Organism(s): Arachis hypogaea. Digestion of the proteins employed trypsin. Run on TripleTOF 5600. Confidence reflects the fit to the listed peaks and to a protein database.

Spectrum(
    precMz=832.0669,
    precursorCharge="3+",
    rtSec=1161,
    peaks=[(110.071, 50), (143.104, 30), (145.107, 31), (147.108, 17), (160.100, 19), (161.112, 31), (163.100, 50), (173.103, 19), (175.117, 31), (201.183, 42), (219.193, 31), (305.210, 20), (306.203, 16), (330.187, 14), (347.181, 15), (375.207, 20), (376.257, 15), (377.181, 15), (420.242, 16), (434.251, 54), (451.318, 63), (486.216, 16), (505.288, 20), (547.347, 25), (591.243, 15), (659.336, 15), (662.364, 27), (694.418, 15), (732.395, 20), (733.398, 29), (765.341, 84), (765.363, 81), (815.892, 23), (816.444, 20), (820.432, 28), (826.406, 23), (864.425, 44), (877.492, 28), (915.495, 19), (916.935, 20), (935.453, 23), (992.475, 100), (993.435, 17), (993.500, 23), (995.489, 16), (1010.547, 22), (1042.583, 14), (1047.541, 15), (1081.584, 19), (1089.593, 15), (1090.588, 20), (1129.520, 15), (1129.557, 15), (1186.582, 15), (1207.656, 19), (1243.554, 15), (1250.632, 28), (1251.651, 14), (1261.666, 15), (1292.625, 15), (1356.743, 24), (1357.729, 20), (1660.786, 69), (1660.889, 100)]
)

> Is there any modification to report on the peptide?
Yep: an iTRAQ 8-plex tag on the N-terminus.

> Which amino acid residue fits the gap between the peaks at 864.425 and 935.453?
Subtraction gives 71.028, which matches the residue mass of alanine (A) (71.037).

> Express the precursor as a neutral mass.
M = (m/z − 1.00728) × 3 = 2493.179 Da.

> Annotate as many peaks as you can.
175.117,y(1)
377.181,y(3)
765.363,y(6)
864.425,y(7)
935.453,y(8)
992.475,y(9)
1129.520,y(10)
916.935,y(16)++
434.251,b(1)
547.347,b(2)
662.364,b(3)
733.398,b(4)
995.489,b(6)
815.892,b(12)++
826.406,precursor-NH3+++
591.243,internal PQYSD
110.071,immonium H
305.210,tag ion

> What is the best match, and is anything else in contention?
(+304.21)-ELDAFDQQNHGAVPQYSDR (confidence 0.99)